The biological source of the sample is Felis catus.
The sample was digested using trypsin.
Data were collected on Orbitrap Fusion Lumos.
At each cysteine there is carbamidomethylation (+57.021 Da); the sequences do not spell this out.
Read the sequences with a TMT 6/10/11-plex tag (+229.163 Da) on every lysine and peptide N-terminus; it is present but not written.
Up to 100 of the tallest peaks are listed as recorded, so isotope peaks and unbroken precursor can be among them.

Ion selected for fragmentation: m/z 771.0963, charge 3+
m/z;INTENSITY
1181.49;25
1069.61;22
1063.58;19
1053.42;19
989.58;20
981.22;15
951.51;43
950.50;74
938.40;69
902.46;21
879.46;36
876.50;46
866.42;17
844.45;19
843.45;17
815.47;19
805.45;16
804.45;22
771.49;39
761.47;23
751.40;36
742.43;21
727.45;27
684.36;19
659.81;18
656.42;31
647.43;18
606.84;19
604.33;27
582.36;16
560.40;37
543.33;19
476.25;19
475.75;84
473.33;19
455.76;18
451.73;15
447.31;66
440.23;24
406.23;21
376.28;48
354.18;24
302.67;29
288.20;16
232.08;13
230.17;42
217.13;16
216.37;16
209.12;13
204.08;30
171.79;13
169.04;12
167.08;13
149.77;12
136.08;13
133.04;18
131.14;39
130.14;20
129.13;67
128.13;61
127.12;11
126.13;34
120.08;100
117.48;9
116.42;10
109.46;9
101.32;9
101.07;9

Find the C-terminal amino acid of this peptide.
K = lysine.

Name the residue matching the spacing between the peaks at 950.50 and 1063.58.
The peaks are 113.08 apart, matching leucine or isoleucine (L/I) with residue mass 113.08.

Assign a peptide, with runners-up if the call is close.
1. M[Oxidation]NLFQAITSALDNSLAK: almost certain, 99%

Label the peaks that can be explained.
101.07 Q immonium
120.08 F immonium
126.13 reporter ion
127.12 reporter ion
128.13 reporter ion
129.13 reporter ion
130.14 reporter ion
131.14 reporter ion
230.17 cleaved tag
376.28 y1
447.31 y2
560.40 y3
604.33 b3
647.43 y4
751.40 b4
761.47 y5
876.50 y6
879.46 b5
950.50 b6
951.51 b6 13C
989.58 y7
1063.58 b7

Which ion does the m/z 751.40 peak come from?
That peak, m/z 751.40, is b4: the first 4 residues (MNLF), charge 1+.

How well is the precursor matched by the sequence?
The theoretical value, m/z 771.0959, yields a relative error of +0.5 ppm.

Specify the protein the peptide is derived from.
3-methyl-2-oxobutanoate dehydrogenase (2-methylpropanoyl-transferring) (BCKDHB, A0ABI7XGS7), residues 107 to 123.

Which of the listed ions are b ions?
b3, b4, b5, b6 and b7.